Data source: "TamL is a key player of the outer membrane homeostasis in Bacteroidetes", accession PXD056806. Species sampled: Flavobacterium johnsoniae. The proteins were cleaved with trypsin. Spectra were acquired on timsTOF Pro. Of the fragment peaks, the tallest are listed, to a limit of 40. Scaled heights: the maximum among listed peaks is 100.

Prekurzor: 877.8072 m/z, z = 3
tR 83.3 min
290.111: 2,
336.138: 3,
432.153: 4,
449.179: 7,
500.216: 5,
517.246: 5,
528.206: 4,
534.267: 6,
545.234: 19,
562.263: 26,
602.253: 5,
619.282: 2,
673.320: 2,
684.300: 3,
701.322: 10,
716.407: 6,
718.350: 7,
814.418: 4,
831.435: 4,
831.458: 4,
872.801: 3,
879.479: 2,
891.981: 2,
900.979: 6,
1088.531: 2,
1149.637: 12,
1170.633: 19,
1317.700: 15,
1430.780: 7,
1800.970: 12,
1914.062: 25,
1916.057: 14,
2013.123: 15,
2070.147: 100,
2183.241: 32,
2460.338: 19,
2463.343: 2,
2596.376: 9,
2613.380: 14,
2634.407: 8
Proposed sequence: GNYNLGVLEQIIFPEIDIDKVNK
Confidence in the match: 98%
Competing matches: none
PTMs: none; Chemical formula: C120H191N29O37; Theoretical neutral mass: 2630.3956 Da; Intensity explained: 79%; Source protein: Large ribosomal subunit protein uL5 (rplE, A5FMY8); Position in protein: 129-151; Measured neutral mass: 2630.400 Da; Order taken from the database: G1-N2, Y3-N4, E9-Q10, P14-I16, D17-K23
Labelled peaks: 831.458 [y7+], 1170.633 [y10+], 1317.700 [y11+], 1430.780 [y12+], 900.979 [y15++], 1914.062 [y16+], 2013.123 [y17+], 2070.147 [y18+], 2183.241 [y19+], 2460.338 [y21+], 449.179 [b4+], 562.263 [b5+], 619.282 [b6+], 718.350 [b7+], 831.435 [b8+], 1088.531 [b10+], 1800.970 [b16+], 891.981 [y15-H2O++], 432.153 [b4-NH3+], 545.234 [b5-NH3+], 602.253 [b6-NH3+], 701.322 [b7-NH3+], 814.418 [b8-NH3+], 534.267 [a5+]